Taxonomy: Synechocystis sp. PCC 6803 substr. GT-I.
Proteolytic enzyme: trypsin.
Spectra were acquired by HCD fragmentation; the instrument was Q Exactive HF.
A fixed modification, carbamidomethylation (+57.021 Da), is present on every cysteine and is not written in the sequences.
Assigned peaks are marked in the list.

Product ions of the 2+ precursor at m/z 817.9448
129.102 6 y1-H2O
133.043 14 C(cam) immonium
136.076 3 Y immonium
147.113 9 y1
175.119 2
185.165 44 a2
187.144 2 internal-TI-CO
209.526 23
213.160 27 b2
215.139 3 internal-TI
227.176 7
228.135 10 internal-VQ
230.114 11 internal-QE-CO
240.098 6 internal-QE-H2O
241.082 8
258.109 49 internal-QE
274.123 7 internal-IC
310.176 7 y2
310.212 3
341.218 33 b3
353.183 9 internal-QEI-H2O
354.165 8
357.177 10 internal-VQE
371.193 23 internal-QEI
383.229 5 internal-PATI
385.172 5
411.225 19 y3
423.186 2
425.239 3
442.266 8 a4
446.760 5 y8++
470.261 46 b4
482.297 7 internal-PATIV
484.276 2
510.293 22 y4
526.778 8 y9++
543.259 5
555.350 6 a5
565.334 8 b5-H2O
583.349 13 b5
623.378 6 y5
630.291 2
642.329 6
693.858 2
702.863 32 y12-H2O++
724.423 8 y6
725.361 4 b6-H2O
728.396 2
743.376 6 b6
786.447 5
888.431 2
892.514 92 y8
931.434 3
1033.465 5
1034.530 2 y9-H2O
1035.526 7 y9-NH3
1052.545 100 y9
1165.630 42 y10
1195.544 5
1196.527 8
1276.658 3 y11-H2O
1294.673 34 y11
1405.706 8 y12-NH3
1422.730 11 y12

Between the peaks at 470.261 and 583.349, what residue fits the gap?
The gap is 113.088, which matches leucine or isoleucine (L/I), residue mass 113.084.

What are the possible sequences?
LVQEICPATIVTYK
Est. probability: 0.99

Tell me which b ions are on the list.
b2, b3, b4, b5 and b6.

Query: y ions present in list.
y1, y2, y3, y4, y5, y6, y8, y9, y10, y11 and y12.

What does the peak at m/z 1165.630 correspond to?
You are looking at y10 at m/z 1165.630, which corresponds to the last 10 residues (ICPATIVTYK), charge 1+.

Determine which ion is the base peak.
The peak at m/z 1052.545 is the ion y9, which here means the last 9 residues (CPATIVTYK), charge 1+.